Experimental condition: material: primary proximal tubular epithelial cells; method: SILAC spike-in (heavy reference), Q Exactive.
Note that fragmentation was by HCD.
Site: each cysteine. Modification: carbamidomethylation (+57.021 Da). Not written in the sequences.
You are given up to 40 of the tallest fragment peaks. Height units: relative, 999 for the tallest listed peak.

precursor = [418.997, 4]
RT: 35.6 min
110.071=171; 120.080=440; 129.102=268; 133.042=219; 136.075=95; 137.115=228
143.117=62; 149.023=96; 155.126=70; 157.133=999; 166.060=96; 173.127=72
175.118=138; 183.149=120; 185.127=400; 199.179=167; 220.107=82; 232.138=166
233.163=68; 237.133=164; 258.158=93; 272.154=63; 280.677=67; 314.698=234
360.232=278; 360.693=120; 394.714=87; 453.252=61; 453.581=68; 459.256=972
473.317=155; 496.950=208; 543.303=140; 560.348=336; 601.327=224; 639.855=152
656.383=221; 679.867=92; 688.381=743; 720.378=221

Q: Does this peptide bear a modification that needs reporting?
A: No, nothing to report.

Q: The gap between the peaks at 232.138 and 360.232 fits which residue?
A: With a residue mass of 128.095, lysine (K) matches the gap of 128.094.

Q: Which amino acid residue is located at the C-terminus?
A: The residue is arginine (R).

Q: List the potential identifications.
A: ALLPARAFLCSLKGR (prob. 0.99)

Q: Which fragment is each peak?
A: 175.118: y1 | 232.138: y2 | 360.232: y3 | 473.317: y4 | 560.348: y5 | 280.677: y5++ | 720.378: y6 | 360.693: y6++ | 639.855: y11++ | 688.381: y12++ | 459.256: y12+++ | 496.950: y13+++ | 185.127: b2 | 679.867: y12-NH3++ | 157.133: a2 | 543.303: internal PARAF | 656.383: internal PARAFL | 120.080: imm F | 133.042: imm C(cam)

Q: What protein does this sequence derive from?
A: CKLF-like MARVEL transmembrane domain-containing protein 3 (CMTM3, Q96MX0), residues 29 to 43.

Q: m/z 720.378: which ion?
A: The ion at m/z 720.378 is y6, corresponding to the last 6 residues (CSLKGR), charge 1+.

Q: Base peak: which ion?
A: m/z 157.133, ion a2, the first 2 residues (AL), charge 1+, minus CO.

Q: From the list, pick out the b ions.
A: b2.